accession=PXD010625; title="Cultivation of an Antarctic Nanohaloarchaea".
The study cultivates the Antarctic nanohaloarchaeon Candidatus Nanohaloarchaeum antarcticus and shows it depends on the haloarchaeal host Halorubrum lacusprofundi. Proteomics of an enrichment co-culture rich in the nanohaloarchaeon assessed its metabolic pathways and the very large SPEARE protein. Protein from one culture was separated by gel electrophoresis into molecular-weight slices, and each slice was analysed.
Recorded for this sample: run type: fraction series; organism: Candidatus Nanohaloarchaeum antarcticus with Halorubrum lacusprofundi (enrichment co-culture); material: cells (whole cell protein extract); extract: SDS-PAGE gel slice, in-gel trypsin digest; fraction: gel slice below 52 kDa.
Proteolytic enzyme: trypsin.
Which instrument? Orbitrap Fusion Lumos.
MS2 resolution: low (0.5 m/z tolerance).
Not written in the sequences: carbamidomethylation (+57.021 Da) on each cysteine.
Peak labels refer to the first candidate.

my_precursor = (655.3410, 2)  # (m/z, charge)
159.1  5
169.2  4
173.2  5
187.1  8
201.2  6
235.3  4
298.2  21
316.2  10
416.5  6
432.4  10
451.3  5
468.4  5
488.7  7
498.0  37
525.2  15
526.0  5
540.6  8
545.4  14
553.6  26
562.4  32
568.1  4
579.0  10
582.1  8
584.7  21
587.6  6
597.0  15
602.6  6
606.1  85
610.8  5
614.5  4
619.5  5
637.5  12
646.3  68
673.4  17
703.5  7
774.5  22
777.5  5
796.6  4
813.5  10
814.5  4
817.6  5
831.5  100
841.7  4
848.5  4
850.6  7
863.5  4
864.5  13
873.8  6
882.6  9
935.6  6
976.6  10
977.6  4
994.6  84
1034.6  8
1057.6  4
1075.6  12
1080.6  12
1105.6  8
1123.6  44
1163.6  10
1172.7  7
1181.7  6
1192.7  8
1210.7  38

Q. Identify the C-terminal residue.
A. Lysine (K)

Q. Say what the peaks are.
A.
  432.4 y3 +REK
  545.4 y4 +L
  673.4 y5 +Q
  774.5 y6 +T
  831.5 y7 +G
  416.5 y7^2
  994.6 y8 +Y
  498.0 y8^2
  1123.6 y9 +E
  562.4 y9^2
  1210.7 y10 +S
  606.1 y10^2
  187.1 b2 +VS
  316.2 b3 +E
  1034.6 b9
  1163.6 b10 +E
  813.5 y7-18
  976.6 y8-18
  1105.6 y9-18
  553.6 y9-18^2
  1192.7 y10-18
  597.0 y10-18^2
  169.2 b2-18
  298.2 b3-18
  159.1 a2
  451.3 a4
  646.3 prec-18^2

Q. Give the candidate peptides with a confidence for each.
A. VSEYGTQLREK
Confidence: almost certain
Other candidates: none in contention

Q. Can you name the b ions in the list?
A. b2, b3, b9 and b10.

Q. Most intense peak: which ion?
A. That peak, m/z 831.5, is y7: the last 7 residues (GTQLREK), charge 1+.